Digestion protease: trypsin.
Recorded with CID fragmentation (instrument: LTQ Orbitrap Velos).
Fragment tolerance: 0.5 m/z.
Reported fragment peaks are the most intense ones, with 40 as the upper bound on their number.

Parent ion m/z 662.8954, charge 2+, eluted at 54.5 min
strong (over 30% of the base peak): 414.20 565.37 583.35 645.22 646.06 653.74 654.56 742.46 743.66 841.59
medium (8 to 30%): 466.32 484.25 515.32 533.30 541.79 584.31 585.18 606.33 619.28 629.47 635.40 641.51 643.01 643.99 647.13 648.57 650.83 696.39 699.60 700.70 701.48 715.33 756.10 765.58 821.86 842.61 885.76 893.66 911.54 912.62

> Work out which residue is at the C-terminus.
Lysine, symbol K.

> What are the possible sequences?
1. EIQLVINTPIGK (99%)

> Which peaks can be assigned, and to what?
  414.20 y4
  466.32 b4-H2O
  484.25 b4
  515.32 y5
  541.79 y10(2+)
  565.37 b5-H2O
  583.35 b5
  629.47 y6
  653.74 precursor-H2O(2+)
  696.39 b6
  742.46 y7
  841.59 y8
  842.61 y8 13C
  911.54 b8
  912.62 b8 13C

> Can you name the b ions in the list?
b4, b5, b6 and b8.

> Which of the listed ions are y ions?
y4, y5, y6, y7, y8 and y10.

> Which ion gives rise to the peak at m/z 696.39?
It is b6 at m/z 696.39: the first 6 residues (EIQLVI), charge 1+.